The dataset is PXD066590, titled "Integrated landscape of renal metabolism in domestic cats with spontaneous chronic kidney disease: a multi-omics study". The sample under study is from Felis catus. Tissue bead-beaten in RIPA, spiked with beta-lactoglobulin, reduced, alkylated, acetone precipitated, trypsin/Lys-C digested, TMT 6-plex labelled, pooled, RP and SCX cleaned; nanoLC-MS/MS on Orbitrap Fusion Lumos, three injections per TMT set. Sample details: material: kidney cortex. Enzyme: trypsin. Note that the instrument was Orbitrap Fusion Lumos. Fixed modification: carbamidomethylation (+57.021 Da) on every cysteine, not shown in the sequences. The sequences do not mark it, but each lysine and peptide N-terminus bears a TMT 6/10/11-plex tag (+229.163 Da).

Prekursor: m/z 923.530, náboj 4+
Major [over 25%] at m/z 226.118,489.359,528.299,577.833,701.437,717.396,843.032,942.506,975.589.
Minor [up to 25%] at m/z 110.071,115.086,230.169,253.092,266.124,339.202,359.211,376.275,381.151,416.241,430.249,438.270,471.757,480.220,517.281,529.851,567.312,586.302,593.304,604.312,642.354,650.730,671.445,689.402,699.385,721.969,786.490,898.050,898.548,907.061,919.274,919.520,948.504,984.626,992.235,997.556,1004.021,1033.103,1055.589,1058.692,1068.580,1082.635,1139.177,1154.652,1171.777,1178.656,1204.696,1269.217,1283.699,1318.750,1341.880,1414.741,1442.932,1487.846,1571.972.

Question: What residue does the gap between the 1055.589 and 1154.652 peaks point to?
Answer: Measured gap 99.063 versus residue mass 99.068: a match to valine (V).

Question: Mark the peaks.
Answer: 376.275 -> y1+ +K | 489.359 -> y2+ +L | 701.437 -> y4+ +PD | 1058.692 -> y5+ +K | 529.851 -> y5++ | 1171.777 -> y6+ +L | 1341.880 -> y8+ +GL | 671.445 -> y8++ | 1442.932 -> y9+ +T | 721.969 -> y9++ | 1571.972 -> y10+ +E | 786.490 -> y10++ | 843.032 -> y11++ +I | 907.061 -> y12++ +Q | 975.589 -> y13++ +H | 650.730 -> y13+++ | 1033.103 -> y14++ +D | 1082.635 -> y15++ +V | 1139.177 -> y16++ +I | 1204.696 -> y17++ +M | 1269.217 -> y18++ +E | 1318.750 -> y19++ +V | 1487.846 -> y22++ +PQL | 992.235 -> y22+++ | 359.211 -> b1+ +E | 430.249 -> b2+ +A | 517.281 -> b3+ +S | 604.312 -> b4+ +S | 717.396 -> b5+ +L | 942.506 -> b7+ +PQ | 1055.589 -> b8+ +L | 1154.652 -> b9+ +V | 1283.699 -> b10+ +E | 1414.741 -> b11+ +M | 1004.021 -> b16++ | 997.556 -> b23+++ | 898.050 -> y12-H2O++ | 898.548 -> y12-NH3++ | 586.302 -> b4-H2O+ | 699.385 -> b5-H2O+ | 689.402 -> a5+ | 919.274 -> p-NH3++++ | 226.118 -> internal PQ | 253.092 -> internal DH | 266.124 -> internal HQ | 339.202 -> internal LPQ | 381.151 -> internal DHQ | 438.270 -> internal PQLV | 480.220 -> internal VDHQ | 567.312 -> internal PQLVE | 110.071 -> imm H | 230.169 -> cleaved tag | 919.520 -> p-NH3++++ iso1

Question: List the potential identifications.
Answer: {"EASSLPQLVEMIVDHQIETGLLKPDLK": 0.99}

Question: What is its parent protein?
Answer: Anion exchange protein (SLC4A4, A0ABI7XV37), residues 210 to 236.